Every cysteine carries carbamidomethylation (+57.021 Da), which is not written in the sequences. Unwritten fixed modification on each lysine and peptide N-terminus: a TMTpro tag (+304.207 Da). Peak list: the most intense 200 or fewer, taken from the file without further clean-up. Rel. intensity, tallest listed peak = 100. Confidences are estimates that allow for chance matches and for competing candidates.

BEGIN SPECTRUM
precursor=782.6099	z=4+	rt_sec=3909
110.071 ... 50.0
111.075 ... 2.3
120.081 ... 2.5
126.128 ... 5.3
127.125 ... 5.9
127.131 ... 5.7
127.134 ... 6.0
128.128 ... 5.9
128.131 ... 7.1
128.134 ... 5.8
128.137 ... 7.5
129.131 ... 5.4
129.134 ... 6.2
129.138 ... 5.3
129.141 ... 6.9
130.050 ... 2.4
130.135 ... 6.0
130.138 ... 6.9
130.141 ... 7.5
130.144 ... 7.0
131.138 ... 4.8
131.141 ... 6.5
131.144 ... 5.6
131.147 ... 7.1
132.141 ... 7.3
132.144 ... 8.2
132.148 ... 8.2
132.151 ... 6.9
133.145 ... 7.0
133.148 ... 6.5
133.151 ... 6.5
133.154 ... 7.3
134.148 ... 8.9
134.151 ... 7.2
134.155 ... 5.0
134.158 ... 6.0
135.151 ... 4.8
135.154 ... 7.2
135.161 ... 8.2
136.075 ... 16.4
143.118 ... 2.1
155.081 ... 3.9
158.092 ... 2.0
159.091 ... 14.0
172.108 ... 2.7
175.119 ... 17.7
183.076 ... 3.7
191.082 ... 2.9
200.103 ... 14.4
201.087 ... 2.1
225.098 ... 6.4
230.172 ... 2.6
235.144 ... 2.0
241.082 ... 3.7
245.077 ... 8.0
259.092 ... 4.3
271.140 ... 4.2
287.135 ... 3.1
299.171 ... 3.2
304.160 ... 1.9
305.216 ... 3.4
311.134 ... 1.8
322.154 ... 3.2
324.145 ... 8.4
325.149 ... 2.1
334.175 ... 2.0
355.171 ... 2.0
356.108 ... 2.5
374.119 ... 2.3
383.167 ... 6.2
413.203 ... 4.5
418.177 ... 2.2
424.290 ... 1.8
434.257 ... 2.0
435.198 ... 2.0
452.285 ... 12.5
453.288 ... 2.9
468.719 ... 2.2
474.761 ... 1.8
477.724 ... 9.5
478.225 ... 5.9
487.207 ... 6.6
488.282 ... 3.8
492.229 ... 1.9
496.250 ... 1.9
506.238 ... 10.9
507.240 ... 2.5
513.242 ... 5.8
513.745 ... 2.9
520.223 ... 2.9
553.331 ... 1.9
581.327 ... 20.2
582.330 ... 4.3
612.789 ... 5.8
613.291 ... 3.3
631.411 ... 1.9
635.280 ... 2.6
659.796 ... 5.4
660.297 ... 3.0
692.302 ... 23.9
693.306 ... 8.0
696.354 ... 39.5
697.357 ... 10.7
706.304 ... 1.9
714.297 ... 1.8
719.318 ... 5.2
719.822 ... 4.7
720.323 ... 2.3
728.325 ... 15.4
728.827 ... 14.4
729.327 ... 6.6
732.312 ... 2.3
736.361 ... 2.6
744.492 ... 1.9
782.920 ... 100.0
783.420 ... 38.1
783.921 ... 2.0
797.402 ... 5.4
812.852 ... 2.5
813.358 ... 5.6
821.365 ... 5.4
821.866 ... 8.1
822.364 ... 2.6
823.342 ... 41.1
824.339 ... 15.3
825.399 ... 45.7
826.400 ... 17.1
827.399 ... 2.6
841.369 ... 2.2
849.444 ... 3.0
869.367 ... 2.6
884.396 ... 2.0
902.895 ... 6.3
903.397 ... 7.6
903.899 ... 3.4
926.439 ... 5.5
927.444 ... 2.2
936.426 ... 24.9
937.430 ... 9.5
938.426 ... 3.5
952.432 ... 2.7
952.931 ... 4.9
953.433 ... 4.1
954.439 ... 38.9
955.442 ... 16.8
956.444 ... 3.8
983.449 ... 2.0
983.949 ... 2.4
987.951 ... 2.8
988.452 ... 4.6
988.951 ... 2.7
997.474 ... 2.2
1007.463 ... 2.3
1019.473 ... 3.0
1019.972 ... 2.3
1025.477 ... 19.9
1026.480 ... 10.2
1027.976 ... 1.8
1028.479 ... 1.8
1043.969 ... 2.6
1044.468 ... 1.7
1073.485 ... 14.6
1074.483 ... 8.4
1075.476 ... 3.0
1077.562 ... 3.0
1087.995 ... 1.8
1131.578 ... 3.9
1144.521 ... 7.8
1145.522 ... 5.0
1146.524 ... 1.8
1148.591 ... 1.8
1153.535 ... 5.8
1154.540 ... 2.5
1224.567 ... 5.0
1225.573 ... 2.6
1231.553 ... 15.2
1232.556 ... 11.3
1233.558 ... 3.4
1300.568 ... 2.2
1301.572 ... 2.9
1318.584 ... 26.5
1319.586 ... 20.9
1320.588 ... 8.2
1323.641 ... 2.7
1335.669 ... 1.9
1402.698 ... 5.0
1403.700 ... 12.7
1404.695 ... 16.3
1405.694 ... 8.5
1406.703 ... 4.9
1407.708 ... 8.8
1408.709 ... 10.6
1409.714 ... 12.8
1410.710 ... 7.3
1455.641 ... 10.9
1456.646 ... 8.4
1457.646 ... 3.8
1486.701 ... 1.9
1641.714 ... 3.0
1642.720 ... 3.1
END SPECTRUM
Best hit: FEDEEAQAVYWHSSAHIMGEAMER
Estimated probability: 99%
Other contenders: none in contention
Mods: only the fixed ones; Share of listed intensity explained: 76%; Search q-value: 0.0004; From protein: Threonine--tRNA ligase 1, cytoplasmic (TARS1, P26639); Taxon: Homo sapiens; Measured neutral mass: 3126.410 Da
Fragment annotation: imm(H) at 110.071 | imm(H) 13C at 111.075 | imm(F) at 120.081 | reporter ion at 126.128 | reporter ion at 127.125 | reporter ion at 127.131 | reporter ion at 127.134 | reporter ion at 128.128 | reporter ion at 128.131 | reporter ion at 128.134 | reporter ion at 128.137 | reporter ion at 129.131 | reporter ion at 129.134 | reporter ion at 129.138 | reporter ion at 129.141 | reporter ion at 130.135 | reporter ion at 130.138 | reporter ion at 130.141 | reporter ion at 130.144 | reporter ion at 131.138 | reporter ion at 131.141 | reporter ion at 131.144 | reporter ion at 131.147 | reporter ion at 132.141 | reporter ion at 132.144 | reporter ion at 132.148 | reporter ion at 132.151 | reporter ion at 133.145 | reporter ion at 133.148 | reporter ion at 133.151 | reporter ion at 133.154 | reporter ion at 134.148 | reporter ion at 134.151 | reporter ion at 134.155 | reporter ion at 134.158 | reporter ion at 135.151 | reporter ion at 135.154 | reporter ion at 135.161 | imm(Y) at 136.075 | y1-NH3 at 158.092 | imm(W) at 159.091 | AQ-CO internal at 172.108 | y1 at 175.119 | EA-H2O internal at 183.076 | AQ internal at 200.103 | EA internal at 201.087 | HS internal at 225.098 | EE-H2O internal at 241.082 | ED internal at 245.077 | EE internal at 259.092 | AQA internal at 271.140 | y2-NH3 at 287.135 | QAV internal at 299.171 | y2 at 304.160 | intact tag at 305.216 | WH internal at 324.145 | WH internal 13C at 325.149 | AVY internal at 334.175 | EDE-H2O internal at 356.108 | EDE internal at 374.119 | HSSA internal at 383.167 | y3-NH3 at 418.177 | a1 at 424.290 | y3 at 435.198 | b1 at 452.285 | b1 13C at 453.288 | y8²⁺ at 468.719 | YWH internal at 487.207 | y4 at 506.238 | y4 13C at 507.240 | a2 at 553.331 | b2 at 581.327 | b2 13C at 582.330 | y5 at 635.280 | y12²⁺ at 659.796 | y12²⁺ 13C at 660.297 | y6 at 692.302 | y6 13C at 693.306 | b3 at 696.354 | b3 13C at 697.357 | y13-H2O²⁺ at 719.318 | y13-H2O²⁺ 13C at 719.822 | y13-H2O²⁺ 13C2 at 720.323 | y13²⁺ at 728.325 | y13²⁺ 13C at 728.827 | y13²⁺ 13C2 at 729.327 | a4 at 797.402 | y14-NH3²⁺ at 812.852 | y14²⁺ at 821.365 | y14²⁺ 13C at 821.866 | y14²⁺ 13C2 at 822.364 | y7 at 823.342 | y7 13C at 824.339 | b4 at 825.399 | b4 13C at 826.400 | b4 13C2 at 827.399 | y15²⁺ at 902.895 | y15²⁺ 13C at 903.397 | y15²⁺ 13C2 at 903.899 | a5 at 926.439 | a5 13C at 927.444 | y8 at 936.426 | y8 13C at 937.430 | y8 13C2 at 938.426 | y16²⁺ at 952.432 | y16²⁺ 13C at 952.931 | y16²⁺ 13C2 at 953.433 | b5 at 954.439 | b5 13C at 955.442 | b5 13C2 at 956.444 | b14-H2O²⁺ at 983.449 | b14-H2O²⁺ 13C at 983.949 | y17²⁺ at 987.951 | y17²⁺ 13C at 988.452 | y17²⁺ 13C2 at 988.951 | a6 at 997.474 | b6-H2O at 1007.463 | b6 at 1025.477 | b6 13C at 1026.480 | b15²⁺ at 1027.976 | b15²⁺ 13C at 1028.479 | y9 at 1073.485 | y9 13C at 1074.483 | b16-NH3²⁺ at 1087.995 | y10 at 1144.521 | y10 13C at 1145.522 | y10 13C2 at 1146.524 | b7 at 1153.535 | b7 13C at 1154.540 | b8 at 1224.567 | b8 13C at 1225.573 | y11 at 1231.553 | y11 13C at 1232.556 | y11 13C2 at 1233.558 | y12-H2O at 1300.568 | y12-NH3 at 1301.572 | y12 at 1318.584 | y12 13C at 1319.586 | y12 13C2 at 1320.588 | b9 at 1323.641 | y13 at 1455.641 | y13 13C at 1456.646 | y13 13C2 at 1457.646 | b10 at 1486.701 | y14 at 1641.714 | y14 13C at 1642.720

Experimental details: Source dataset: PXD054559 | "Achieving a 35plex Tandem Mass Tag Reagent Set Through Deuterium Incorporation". This sample is of Homo sapiens origin. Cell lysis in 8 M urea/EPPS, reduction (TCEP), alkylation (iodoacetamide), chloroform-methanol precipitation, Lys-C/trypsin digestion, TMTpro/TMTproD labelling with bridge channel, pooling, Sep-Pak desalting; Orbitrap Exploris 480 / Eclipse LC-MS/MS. Experimental condition: material: cells. The sample was digested using trypsin. The peptide ions were fragmented by HCD.